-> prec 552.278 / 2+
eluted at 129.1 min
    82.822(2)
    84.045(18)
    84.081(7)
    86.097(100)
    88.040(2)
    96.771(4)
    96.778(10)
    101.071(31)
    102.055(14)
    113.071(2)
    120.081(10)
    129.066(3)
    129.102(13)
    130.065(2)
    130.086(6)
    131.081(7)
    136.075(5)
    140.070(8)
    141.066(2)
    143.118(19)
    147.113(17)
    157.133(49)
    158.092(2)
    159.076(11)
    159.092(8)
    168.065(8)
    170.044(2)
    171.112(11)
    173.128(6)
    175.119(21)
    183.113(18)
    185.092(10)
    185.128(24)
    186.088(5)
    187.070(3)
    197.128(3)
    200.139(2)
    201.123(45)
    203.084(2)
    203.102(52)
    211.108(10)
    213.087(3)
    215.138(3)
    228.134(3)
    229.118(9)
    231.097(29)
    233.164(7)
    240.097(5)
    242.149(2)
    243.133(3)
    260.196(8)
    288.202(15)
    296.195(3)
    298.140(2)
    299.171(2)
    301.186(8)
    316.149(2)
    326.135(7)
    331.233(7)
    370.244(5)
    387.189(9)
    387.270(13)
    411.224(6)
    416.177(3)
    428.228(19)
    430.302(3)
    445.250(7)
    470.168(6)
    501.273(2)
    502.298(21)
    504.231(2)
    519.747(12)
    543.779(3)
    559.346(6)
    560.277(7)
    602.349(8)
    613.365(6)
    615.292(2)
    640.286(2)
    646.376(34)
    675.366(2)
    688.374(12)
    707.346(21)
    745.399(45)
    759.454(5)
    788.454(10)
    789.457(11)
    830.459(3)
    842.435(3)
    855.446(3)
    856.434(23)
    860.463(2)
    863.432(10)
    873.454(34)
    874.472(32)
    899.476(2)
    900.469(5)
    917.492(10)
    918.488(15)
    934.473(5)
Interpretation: TEQGWDVLR
Probability: 99%
Mods: none
Formula: C48H74N14O16
Explained intensity: 42%
Bonds covered: 7 of 8
Observed mass: 1102.541 Da
Explained peaks:
ion	m/z
imm. E-H2O	84.045
imm. L/I	86.097
imm. D	88.040
imm. Q	101.071
imm. E	102.055
y1-NH3	158.092
imm. W	159.092
y1	175.119
a2	203.102
b2-H2O	213.087
b2	231.097
y2	288.202
y3-NH3	370.244
y3	387.270
b4	416.177
y7-H2O²⁺	428.228
y4	502.298
y5	688.374
y6	745.399
y7-H2O	855.446
y7-NH3	856.434
y7	873.454

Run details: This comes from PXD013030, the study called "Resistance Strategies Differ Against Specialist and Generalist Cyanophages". The sample: organism: Synechococcus; treatment: cyanophage infection. Digestion of the proteins employed trypsin. The peptide ions were fragmented by HCD; the mass spectrometer was Q Exactive.